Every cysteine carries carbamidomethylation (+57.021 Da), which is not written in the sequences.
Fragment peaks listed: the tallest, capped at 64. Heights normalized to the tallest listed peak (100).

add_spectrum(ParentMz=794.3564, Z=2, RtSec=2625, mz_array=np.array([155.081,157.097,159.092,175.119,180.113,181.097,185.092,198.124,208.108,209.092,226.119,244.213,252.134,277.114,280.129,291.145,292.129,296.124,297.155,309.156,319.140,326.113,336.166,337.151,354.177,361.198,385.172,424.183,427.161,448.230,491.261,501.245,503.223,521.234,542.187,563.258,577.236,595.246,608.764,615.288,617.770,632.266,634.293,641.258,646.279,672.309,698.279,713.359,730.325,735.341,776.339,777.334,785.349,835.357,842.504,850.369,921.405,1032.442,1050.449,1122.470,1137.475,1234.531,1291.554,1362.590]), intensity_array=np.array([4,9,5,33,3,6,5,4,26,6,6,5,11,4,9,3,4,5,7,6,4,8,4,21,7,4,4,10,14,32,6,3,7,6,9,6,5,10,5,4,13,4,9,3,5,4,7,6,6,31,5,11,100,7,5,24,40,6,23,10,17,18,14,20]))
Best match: QPAGPSEADTADSWR [99%]
Backbone bonds with an ion: 14 of 14
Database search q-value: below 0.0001
Source protein: Uncharacterized protein (EHI_017690, C4M3F2)
Order not shown by the fragments: none
Assigned peaks:
y1 +R 175.119
y2 +W 361.198
y3 +S 448.230
y4 +D 563.258
y5 +A 634.293
y6 +T 735.341
y7 +D 850.369
y8 +A 921.405
y9 +E 1050.449
y10 +S 1137.475
y11 +P 1234.531
y11²⁺ 617.770
y12 +G 1291.554
y12²⁺ 646.279
y13 +A 1362.590
y14²⁺ +P 730.325
b2 +QP 226.119
b3 +A 297.155
b4 +G 354.177
y9-H2O 1032.442
y11-H2O²⁺ 608.764
b2-H2O 208.108
b2-NH3 209.092
b3-NH3 280.129
b4-H2O 336.166
b4-NH3 337.151
b6-NH3 521.234
b9-H2O 835.357
b12-H2O 1122.470
a2 198.124
prec-H2O²⁺ 785.349
GP internal 155.081
PS-CO internal 157.097
PS internal 185.092
PSEA internal 385.172
Imm-W 159.092

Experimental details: The sample originates from Entamoeba histolytica HM-1:IMSS. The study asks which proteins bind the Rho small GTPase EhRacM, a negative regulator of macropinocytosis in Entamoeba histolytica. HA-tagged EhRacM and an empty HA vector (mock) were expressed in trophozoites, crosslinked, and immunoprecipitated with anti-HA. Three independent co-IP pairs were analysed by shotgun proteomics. Enzyme: trypsin. Instrument of acquisition: Orbitrap Fusion Lumos.